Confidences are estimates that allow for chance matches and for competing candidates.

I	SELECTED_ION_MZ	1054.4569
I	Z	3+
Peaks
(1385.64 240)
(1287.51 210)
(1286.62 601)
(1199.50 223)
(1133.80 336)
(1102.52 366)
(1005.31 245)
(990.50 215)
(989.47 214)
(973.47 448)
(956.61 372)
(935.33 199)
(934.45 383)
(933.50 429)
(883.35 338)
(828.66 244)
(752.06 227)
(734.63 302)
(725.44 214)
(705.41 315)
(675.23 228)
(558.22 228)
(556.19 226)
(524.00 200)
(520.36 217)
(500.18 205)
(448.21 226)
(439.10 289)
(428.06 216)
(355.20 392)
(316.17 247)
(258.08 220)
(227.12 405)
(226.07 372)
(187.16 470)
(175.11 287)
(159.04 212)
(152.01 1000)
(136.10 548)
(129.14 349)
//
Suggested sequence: unidentified
Precursor neutral mass: 3160.349 Da

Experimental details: Species: Mus musculus. What were the spectra measured on? Orbitrap Fusion Lumos. Fragment m/z values are accurate only to about 0.5.